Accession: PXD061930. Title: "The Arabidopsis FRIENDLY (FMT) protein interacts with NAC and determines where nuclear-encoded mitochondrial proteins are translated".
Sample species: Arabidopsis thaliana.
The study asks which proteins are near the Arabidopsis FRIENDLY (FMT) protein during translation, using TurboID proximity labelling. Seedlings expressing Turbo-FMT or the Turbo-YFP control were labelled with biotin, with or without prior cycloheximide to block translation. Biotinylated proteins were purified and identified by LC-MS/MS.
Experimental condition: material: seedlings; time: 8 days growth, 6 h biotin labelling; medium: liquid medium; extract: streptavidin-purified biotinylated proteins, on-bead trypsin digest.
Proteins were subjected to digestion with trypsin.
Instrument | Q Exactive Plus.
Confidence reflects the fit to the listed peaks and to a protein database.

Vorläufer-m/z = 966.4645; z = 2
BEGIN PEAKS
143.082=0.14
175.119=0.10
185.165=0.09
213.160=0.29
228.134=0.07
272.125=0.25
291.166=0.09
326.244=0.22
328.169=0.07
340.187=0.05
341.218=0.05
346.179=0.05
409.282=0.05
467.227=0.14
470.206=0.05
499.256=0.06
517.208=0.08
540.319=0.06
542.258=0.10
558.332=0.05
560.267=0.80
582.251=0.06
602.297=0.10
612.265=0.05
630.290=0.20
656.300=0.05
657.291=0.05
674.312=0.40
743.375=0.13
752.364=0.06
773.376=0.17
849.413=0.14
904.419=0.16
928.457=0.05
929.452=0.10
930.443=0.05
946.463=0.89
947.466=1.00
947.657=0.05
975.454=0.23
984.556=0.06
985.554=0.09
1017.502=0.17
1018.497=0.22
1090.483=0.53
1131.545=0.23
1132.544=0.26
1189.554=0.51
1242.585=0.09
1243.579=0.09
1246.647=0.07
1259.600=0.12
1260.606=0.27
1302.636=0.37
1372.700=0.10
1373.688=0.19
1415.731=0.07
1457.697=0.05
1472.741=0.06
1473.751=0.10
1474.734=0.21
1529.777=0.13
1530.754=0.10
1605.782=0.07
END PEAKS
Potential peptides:
* AAEMGGLLVDAMVNPGDGSK (confidence 99%)
PTMs: none; Error: +0.8 ppm; Intensity explained: 44%; Bond coverage: 14 of 19; Neutral mass: 1930.914 Da; Residues whose order the peaks leave open: P15-D17, G18-K20
What each peak is: 143.082 = b2 | 228.134 = int. GGL | 272.125 = b3 | 291.166 = y3 | 341.218 = int. GGLL | 517.208 = b6 | 542.258 = y6-H2O | 560.267 = y6 | 602.297 = a7 | 630.290 = b7 | 656.300 = y7-H2O | 657.291 = y7-NH3 | 674.312 = y7 | 743.375 = b8 | 773.376 = y8 | 904.419 = y9 | 975.454 = y10 | 1090.483 = y11 | 1189.554 = y12 | 1302.636 = y13 | 1415.731 = y14 | 1472.741 = y15 | 1473.751 = y15 13C | 1529.777 = y16
Probably co-isolated: VLLMTLQNAPPGLDYER, 2+, precursor 965.51. Ions: 175.119 = y1 | 213.160 = b2 | 326.244 = b3 | 467.227 = y3 | 558.332 = b5 | 582.251 = y4 | 849.413 = y7 | 946.463 = y8 | 984.556 = b9 | 1017.502 = y9 | 1131.545 = y10 | 1259.600 = y11